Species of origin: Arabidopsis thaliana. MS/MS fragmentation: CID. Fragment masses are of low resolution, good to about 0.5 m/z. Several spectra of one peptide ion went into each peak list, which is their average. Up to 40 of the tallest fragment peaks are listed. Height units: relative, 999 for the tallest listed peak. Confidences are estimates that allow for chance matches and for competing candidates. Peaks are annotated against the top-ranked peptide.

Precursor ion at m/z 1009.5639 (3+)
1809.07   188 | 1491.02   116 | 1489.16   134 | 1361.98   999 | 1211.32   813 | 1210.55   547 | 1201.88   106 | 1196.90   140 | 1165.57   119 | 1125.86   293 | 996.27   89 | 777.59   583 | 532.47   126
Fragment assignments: y5+ = 777.59 | b2+ = 532.47 | b7+ = 1165.57 | b14+ = 1809.07 | b18++ = 1125.86 | b20++ = 1210.55 | b20-H2O++ or y9-NH3+ = 1201.88
Interpretation: [iTRAQ8plex]-NIWANDFAASLSTLQALEGIVGK[iTRAQ8plex] (prob. 60%)